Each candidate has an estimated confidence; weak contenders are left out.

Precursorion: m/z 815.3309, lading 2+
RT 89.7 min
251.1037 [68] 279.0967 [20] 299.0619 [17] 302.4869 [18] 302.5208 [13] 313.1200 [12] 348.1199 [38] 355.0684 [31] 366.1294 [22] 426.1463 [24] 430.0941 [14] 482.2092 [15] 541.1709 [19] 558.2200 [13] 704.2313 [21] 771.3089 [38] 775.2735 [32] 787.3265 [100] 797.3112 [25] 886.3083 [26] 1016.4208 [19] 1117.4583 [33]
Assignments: 426.1463 is y3 +C[Cysteinyl]GK | 541.1709 is y4 +D | 704.2313 is y5 +Y | 775.2735 is y6 +A | 1016.4208 is y8 +IQ | 1117.4583 is y9 +T | 279.0967 is b2 +DY | 366.1294 is b3 +S | 886.3083 is y7-NH3 | 348.1199 is b3-H2O | 251.1037 is a2
Proposed peptides:
1) DYSFTIQAYDC[Cysteinyl]GK | 0.90
Chemical formula: C70H100N16O25S2; Intensity explained: 52%; Cleavages seen: 8 of 12; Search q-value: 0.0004; Protein match: Calsyntenin-1 (CLSTN1, O94985); Location: 123-135; Observed mass: 1628.647 Da

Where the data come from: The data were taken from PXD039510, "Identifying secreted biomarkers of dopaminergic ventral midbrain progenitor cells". Sample origin: Homo sapiens. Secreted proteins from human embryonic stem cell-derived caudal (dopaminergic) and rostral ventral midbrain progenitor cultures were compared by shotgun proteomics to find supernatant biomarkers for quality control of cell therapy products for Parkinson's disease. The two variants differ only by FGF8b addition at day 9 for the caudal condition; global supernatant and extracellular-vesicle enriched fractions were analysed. Conditions of this sample: method: label-free LC-MS/MS, Q Exactive HF-X. For digestion, trypsin was used. Fragmentation used: HCD.